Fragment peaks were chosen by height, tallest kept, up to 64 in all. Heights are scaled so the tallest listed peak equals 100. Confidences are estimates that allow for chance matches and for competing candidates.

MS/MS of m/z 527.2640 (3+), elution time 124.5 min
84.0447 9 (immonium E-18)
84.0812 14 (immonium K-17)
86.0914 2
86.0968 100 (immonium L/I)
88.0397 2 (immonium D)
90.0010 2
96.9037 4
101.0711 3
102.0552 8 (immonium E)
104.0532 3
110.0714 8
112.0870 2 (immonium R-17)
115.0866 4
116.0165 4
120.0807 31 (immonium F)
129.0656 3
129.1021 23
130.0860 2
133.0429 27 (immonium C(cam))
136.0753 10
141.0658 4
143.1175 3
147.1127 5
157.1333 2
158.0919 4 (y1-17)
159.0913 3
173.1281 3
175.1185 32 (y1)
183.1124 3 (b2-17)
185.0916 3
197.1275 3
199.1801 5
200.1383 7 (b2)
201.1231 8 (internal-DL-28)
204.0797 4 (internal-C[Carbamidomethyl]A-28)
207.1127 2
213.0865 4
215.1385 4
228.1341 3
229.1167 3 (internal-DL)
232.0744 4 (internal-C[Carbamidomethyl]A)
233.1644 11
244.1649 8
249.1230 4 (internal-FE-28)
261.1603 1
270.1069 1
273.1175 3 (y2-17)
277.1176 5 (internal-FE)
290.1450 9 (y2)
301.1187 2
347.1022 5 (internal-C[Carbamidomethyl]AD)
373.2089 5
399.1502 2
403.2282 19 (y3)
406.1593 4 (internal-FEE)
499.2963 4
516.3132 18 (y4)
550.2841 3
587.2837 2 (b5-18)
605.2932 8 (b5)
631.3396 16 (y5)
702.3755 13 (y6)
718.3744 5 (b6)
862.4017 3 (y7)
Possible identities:
1. AKFEEIC[Carbamidomethyl]ADLIDR [99%]
Elemental formula: C68H110N18O23S; Precursor error: -0.6 ppm; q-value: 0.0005; Precursor neutral mass: 1578.770 Da

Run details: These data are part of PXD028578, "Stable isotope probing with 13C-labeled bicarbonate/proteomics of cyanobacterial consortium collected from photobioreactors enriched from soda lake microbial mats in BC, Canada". Cell pellets lysed in SDT buffer with bead beating and heating; FASP tryptic digestion; nanoLC on 50 cm PepMap C18 column, 260 min gradient, Q Exactive Plus Orbitrap; 13C/12C of peptides by Calis-p. Conditions of this sample: organism: cyanobacterial consortium (Candidatus Phormidium alkaliphilum with heterotrophic bacteria); material: cell pellet; treatment: 13C-bicarbonate (2% 13C); setting: stirred photobioreactor, 16:8 h light:dark. Digestion of the proteins employed trypsin. Ion dissociation was performed by HCD.